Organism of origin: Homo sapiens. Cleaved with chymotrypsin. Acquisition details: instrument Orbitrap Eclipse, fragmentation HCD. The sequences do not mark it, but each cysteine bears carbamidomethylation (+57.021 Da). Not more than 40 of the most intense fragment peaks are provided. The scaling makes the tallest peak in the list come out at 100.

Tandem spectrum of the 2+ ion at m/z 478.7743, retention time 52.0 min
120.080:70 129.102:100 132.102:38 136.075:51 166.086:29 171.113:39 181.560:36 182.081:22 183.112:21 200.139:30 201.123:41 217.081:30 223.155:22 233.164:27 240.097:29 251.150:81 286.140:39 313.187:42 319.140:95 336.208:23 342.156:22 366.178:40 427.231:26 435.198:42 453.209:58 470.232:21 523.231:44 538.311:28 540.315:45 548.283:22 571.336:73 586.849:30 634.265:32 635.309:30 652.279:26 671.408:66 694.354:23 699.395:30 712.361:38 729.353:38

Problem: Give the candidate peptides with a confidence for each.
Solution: LGDPSKNLL (almost certain, 99%)

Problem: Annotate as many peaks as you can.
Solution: {"y1": 132.10, "b2": 171.11, "b3": 286.14, "y6^2+": 336.21, "y6": 671.41, "b7-H2O": 694.35, "b7": 712.36}

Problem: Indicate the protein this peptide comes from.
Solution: 4-aminobutyrate aminotransferase, mitochondrial (ABAT, P80404), residues 383 to 391.

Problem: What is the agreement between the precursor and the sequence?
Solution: Using the theoretical m/z of 478.7742, one obtains an error of +0.2 ppm.